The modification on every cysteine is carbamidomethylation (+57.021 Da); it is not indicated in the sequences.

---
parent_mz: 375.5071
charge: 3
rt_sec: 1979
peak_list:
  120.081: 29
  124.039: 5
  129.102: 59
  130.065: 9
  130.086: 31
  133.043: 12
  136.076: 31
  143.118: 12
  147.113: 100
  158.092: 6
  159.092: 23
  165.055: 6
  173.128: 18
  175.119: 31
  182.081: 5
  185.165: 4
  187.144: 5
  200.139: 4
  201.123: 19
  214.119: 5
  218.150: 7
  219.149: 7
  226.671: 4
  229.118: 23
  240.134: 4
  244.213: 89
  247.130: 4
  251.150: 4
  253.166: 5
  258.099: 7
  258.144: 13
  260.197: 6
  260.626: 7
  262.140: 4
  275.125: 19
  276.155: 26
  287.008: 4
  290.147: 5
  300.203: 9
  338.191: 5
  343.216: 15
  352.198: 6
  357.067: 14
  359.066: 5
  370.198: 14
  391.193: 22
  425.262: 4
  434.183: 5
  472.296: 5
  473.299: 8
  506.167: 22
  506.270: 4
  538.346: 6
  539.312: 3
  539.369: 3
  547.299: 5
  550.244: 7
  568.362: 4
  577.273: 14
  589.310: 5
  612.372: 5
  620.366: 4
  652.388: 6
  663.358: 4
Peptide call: HHLCWTDR (0.99)
Modified residues: only the fixed ones; Chemical formula: C48H69N17O13S; Precursor mass error: +1.2 ppm; Bonds covered: 5 of 7; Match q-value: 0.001; Measured neutral mass: 1123.499 Da; Order taken from the database: L3-C4
Annotation: C(cam) immonium (133.043); y1-NH3+ (158.092); W immonium (159.092); y1+ (175.119); a2+ (247.130); b2+ (275.125); y2+ (290.147); b3-H2O+ (370.198); y3+ (391.193); y4+ (577.273)

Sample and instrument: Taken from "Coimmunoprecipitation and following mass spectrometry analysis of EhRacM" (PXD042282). The specimen is from Entamoeba histolytica HM-1:IMSS. Experimental condition: strain: HM-1:IMSS; material: trophozoites; genotype: HA-EhRacM overexpression; treatment: DSP crosslinking; medium: BIS medium; extract: anti-HA co-immunoprecipitation eluate. The peptides come from proteins digested with trypsin. Instrument = Orbitrap Fusion Lumos.